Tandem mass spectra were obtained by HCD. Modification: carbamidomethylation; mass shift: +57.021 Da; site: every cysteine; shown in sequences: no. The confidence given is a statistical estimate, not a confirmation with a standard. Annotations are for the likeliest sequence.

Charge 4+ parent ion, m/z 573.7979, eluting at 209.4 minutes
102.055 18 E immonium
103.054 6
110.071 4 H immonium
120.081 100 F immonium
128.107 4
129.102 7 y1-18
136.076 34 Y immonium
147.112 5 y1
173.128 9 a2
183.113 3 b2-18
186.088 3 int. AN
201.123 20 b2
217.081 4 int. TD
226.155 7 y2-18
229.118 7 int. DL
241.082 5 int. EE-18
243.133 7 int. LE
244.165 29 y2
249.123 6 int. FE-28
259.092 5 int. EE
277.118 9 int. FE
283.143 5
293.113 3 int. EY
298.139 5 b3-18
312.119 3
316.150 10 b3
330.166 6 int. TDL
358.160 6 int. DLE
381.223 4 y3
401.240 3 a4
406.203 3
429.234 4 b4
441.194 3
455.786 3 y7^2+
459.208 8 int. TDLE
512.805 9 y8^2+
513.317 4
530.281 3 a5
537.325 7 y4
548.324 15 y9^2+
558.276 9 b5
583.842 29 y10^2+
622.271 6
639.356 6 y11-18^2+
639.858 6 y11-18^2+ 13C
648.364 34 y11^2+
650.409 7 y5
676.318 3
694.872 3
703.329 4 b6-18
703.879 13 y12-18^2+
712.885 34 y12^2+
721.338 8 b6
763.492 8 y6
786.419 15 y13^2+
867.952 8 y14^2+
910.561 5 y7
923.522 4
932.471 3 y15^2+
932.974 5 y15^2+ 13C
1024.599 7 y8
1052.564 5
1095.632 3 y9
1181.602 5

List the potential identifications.
VTDLEYFEEAANFLLRHPK (confidence 99%)

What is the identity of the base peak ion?
The peak at m/z 120.081 is F immonium: the immonium ion of phenylalanine.

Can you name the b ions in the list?
b2, b3, b4, b5 and b6.

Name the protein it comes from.
Bile acid-CoA:amino acid N-acyltransferase (BAAT, Q14032), residues 205 to 223.

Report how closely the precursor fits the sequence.
The theoretical value, m/z 573.7969, yields a relative error of +1.7 ppm.